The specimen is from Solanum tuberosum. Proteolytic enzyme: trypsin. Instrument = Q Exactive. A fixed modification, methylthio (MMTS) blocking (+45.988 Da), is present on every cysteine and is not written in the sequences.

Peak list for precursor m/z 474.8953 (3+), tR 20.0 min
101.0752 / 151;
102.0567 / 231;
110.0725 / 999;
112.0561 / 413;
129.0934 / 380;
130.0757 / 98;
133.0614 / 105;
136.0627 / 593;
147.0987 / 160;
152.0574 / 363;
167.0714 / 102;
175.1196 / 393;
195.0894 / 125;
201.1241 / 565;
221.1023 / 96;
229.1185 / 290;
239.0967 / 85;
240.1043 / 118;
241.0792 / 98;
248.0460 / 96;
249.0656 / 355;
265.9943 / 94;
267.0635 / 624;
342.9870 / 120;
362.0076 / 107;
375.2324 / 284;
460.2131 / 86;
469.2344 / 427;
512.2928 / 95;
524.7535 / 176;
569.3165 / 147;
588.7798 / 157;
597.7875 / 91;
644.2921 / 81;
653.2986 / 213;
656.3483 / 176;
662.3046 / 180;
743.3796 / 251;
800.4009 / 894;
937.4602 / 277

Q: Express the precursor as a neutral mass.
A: 1421.664 Da. Working: subtract the proton mass 1.00728 from the m/z, then multiply by 3.

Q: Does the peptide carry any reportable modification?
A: No, there is none to report.

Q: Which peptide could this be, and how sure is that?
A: VEEQHGSSGHSLR
Conf.: 99%

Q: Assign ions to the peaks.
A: 110.0725 [immonium H], 175.1196 [y1], 195.0894 [internal-HG], 201.1241 [a2], 229.1185 [b2], 375.2324 [y3], 469.2344 [y9++], 512.2928 [y4], 524.7535 [y10-NH3++], 569.3165 [y5], 588.7798 [y11-H2O++], 597.7875 [y11++], 653.2986 [y12-H2O++], 656.3483 [y6], 662.3046 [y12++], 743.3796 [y7], 800.4009 [y8], 937.4602 [y9]

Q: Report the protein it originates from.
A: AP-4 complex subunit epsilon (KY290_035350, A0ABQ7U7P8), residues 642 to 654; it is shared, with other genes numbering 2.

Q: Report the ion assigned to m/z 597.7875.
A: Ion y11++ is the peak at m/z 597.7875: the last 11 residues (EQHGSSGHSLR), charge 2+.

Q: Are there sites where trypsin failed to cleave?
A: Zero missed sites.